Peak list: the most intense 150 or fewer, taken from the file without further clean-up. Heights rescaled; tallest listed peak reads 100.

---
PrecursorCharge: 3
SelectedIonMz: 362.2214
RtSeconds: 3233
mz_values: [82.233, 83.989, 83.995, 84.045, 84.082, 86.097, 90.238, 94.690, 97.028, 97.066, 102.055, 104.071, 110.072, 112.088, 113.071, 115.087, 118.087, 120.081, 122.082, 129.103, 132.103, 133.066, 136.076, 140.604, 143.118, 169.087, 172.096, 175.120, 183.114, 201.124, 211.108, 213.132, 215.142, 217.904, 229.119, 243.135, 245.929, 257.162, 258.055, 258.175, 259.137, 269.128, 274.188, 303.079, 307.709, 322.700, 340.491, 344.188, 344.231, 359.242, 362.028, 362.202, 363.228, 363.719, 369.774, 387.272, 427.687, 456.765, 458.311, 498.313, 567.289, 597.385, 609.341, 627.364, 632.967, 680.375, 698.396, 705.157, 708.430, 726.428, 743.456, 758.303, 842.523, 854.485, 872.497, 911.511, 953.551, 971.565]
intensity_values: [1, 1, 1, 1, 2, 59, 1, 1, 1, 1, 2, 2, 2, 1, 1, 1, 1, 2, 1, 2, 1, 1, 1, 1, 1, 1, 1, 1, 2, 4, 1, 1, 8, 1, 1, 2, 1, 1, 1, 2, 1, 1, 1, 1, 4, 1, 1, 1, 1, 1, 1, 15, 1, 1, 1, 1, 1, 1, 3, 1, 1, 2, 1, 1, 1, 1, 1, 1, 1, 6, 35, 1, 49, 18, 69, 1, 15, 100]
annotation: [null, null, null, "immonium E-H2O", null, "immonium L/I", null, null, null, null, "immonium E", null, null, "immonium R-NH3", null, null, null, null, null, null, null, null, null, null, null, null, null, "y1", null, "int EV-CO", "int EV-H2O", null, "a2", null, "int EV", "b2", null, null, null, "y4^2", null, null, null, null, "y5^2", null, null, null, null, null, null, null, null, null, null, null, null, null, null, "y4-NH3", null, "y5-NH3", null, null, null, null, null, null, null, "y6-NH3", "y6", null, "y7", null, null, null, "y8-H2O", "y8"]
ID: LEVEVIRAR 0.80 or IEVERALRV 0.10
Measured neutral mass: 1083.642 Da

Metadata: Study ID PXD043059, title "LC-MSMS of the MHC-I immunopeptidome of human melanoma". Taxonomy: Homo sapiens. Conditions of this sample: extract: MHC class I immunoprecipitated peptides. These are peptides measured without any protease digest. The mass spectrometer was orbitrap.